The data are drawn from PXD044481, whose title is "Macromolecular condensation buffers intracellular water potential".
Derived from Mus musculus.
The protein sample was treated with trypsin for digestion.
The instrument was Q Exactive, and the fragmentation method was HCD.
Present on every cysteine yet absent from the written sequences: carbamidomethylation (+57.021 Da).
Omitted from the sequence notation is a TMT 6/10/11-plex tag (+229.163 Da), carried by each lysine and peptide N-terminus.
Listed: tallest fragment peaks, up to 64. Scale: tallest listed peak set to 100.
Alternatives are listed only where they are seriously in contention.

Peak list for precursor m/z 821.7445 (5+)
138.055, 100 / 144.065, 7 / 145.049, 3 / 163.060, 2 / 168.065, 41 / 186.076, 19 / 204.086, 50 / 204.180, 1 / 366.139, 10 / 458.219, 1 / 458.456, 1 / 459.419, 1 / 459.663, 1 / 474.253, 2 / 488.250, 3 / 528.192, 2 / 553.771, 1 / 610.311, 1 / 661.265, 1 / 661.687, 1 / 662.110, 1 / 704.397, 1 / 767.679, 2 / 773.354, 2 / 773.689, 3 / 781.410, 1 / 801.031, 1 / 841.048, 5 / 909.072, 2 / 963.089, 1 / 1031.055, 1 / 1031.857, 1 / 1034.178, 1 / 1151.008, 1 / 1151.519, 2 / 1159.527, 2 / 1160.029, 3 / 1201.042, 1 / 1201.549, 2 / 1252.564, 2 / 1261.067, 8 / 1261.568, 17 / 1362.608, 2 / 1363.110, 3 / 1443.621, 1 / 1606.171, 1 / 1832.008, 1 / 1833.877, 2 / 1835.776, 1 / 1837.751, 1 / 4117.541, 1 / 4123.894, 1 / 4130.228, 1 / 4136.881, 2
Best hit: RHEEGHMLN[+1784.6344]CTCFGQGR via the M+2 peak - probable
PTMs: an N-glycan of composition HexNAc4Hex6 on N9 | Molecular formula: C159[13C]4H261N36[15N]O79S3 | Matched intensity: 85% | Backbone bonds with an ion: 4 of 16 | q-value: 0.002 | Taxon: Mus musculus | Neutral mass: 4103.686 Da (M+2 peak)
Annotation:
138.055,oxonium HexNAc fragment
144.065,oxonium HexNAc fragment
168.065,oxonium HexNAc-2H2O
186.076,oxonium HexNAc-H2O
204.086,oxonium HexNAc
366.139,oxonium HexHexNAc
488.250,b6^2+
528.192,oxonium Hex2HexNAc
553.771,b7^2+
610.311,b8^2+
773.354,Y0^3+
773.689,Y0^3+ M+1
781.410,b4
841.048,Y1^3+
1159.527,Y0^2+
1160.029,Y0^2+ M+1
1261.067,Y1^2+
1261.568,Y1^2+ M+1
1362.608,Y2^2+
1363.110,Y2^2+ M+1
1443.621,Y3^2+